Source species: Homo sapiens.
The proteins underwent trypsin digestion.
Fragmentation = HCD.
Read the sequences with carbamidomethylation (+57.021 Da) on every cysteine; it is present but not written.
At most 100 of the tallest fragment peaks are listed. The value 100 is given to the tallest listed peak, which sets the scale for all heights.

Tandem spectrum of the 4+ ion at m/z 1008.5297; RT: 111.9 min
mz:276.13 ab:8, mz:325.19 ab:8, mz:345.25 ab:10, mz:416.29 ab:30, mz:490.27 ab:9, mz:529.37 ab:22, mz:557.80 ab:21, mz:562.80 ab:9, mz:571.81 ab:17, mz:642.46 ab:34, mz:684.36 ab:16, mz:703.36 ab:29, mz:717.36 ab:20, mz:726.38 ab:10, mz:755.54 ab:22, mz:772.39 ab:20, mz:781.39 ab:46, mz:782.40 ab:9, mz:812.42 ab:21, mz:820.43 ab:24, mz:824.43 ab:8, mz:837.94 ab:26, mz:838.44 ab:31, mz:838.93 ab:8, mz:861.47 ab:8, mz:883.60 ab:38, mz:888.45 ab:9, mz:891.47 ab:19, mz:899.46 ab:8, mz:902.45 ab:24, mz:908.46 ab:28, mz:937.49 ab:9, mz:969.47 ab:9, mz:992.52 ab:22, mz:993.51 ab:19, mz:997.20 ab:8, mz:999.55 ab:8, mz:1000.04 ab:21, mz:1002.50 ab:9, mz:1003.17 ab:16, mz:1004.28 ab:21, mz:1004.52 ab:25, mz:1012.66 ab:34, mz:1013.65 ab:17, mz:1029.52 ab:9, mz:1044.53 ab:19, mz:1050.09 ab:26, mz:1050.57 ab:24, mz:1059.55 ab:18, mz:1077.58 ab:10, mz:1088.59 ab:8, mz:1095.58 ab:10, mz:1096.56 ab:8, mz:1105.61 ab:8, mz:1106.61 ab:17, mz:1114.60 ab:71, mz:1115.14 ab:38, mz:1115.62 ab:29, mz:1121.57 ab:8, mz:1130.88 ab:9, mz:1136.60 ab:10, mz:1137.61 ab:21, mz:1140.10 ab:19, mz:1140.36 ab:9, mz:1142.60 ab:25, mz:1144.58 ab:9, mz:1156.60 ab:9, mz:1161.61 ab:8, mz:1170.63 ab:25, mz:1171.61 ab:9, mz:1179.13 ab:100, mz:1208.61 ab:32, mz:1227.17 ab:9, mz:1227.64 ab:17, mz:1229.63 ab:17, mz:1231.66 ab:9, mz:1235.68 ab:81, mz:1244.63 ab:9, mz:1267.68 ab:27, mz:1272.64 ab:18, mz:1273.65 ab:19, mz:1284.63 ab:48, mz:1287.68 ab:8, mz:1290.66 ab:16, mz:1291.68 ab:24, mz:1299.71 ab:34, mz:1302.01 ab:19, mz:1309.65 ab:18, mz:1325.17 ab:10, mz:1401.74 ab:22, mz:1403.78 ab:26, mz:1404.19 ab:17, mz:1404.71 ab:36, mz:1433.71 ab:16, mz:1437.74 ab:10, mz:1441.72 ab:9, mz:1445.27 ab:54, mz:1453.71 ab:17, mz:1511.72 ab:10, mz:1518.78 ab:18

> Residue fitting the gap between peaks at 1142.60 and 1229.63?
The distance between the peaks is 87.03, which fits the residue mass of serine (S), 87.03.

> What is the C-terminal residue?
It is lysine (K).

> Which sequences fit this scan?
KVFDKYM(ox)TISGFQIEETIDRETSGNLEQLLLAVVK
Confidence: 0.99
Other possibilities: none

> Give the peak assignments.
  1179.13 y21 2+
  1235.68 y22 2+
  1114.60 y20 2+
  1445.27 y26 2+
  781.39 b13 2+
  883.60 y8
  1012.66 y9
  642.46 y6
  1299.71 y23 2+
  838.44 b14 2+ M+1
  416.29 y4
  837.94 b14 2+
  1050.09 y19 2+
  1142.60 b9
  1170.63 y21-NH3 2+
  902.45 b15 2+
  755.54 y7
  1401.74 y25 2+
  529.37 y5
  1004.28 prec-NH3 4+
  717.36 b12 2+
  772.39 b13-H2O 2+
  571.81 b9 2+
  1229.63 b10
  1453.71 b25 2+
  1433.71 b12
  345.25 y3
  490.27 b4
  1227.17 y22-NH3 2+
  562.80 b9-H2O 2+
  969.47 b25 3+
  1029.52 b8
  999.55 y18 2+
  1105.61 y20-H2O 2+
  276.13 FQ internal

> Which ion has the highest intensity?
The peak at m/z 1179.13 belongs to y21 2+, i.e. the last 21 residues (EETIDRETSGNLEQLLLAVVK), charge 2+.

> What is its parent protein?
Annexin A5 (ANXA5, P08758), residues 208 to 242.

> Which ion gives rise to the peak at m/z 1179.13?
The ion y21 2+ accounts for m/z 1179.13: the last 21 residues (EETIDRETSGNLEQLLLAVVK), charge 2+.